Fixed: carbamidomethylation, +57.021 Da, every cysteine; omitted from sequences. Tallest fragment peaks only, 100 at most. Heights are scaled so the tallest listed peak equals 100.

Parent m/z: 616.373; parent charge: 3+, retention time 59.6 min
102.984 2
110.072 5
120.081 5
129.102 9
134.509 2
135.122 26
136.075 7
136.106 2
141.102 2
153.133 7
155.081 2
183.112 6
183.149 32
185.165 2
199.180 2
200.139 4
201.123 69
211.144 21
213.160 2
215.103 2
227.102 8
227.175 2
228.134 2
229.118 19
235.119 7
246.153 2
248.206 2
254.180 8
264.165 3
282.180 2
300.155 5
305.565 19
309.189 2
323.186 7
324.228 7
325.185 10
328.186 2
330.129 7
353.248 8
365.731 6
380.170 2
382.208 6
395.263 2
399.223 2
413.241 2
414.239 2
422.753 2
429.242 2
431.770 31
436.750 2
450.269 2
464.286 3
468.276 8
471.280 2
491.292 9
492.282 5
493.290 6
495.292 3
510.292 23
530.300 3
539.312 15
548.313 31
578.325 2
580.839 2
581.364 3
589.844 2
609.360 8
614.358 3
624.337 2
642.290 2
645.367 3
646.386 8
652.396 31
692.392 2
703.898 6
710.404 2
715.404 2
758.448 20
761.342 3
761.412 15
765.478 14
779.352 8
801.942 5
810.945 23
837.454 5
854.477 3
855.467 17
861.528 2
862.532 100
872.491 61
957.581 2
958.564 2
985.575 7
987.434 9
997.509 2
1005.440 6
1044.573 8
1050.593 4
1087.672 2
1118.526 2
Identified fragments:
153.133  y1 +K[Label:13C(6)]
254.180  y2 +T
353.248  y3 +V
468.276  y4 +D
539.312  y5 +A
652.396  y6 +L
765.478  y7 +L
862.532  y8 +P
431.770  y8^2
264.165  b2 +K[Label:13C(6)]E
491.292  b5 +GGL
548.313  b6 +G
645.367  b7 +P
323.186  b7^2
758.448  b8 +L
872.491  b9 +N
436.750  b9^2
985.575  b10 +I
493.290  b10^2
135.122  y1-H2O
136.106  y1-NH3
450.269  y4-H2O
530.300  b6-H2O
854.477  b9-H2O
855.467  b9-NH3
589.844  b12-NH3^2
646.386  b13-NH3^2
957.581  a10
155.081  int. GP
183.112  int. VT-H2O
183.149  int. PL-CO
199.180  int. LL-CO
200.139  int. LN-CO
201.123  int. VT
211.144  int. PL
215.103  int. DV
227.175  int. LL
228.134  int. LN
300.155  int. LAD
324.228  int. IPL
325.185  int. PLN
382.208  int. GPLN
395.263  int. PLLA
399.223  int. LADV
413.241  int. LLAD
510.292  int. PLLAD
609.360  int. PLLADV
Possible sequences:
1) K[Label:13C(6)]EGGLGPLNIPLLADVTK[Label:13C(6)] - 0.99
Modifications: a heavy SILAC label on K1 and a heavy SILAC label on K18
Elemental formula: C71[13C]12H143N21O25
Calculated mass: 1846.0967 Da
Explained intensity: 72%
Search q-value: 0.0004
From protein: Peroxiredoxin-2 (Prdx2, Q61171)
Protein positions: 92-109
Measured neutral mass: 1846.097 Da
Stretches of unproven order: K1-E2, G3-L5

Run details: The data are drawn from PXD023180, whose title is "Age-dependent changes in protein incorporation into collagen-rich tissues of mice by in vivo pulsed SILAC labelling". The biological source of the sample is Mus musculus. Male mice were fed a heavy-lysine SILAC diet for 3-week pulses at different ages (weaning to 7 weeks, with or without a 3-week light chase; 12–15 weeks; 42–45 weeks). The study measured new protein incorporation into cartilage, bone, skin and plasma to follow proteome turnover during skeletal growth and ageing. Sample conditions: treatment: pulsed SILAC heavy lysine diet. Peptides were generated by digestion with trypsin. These are HCD spectra.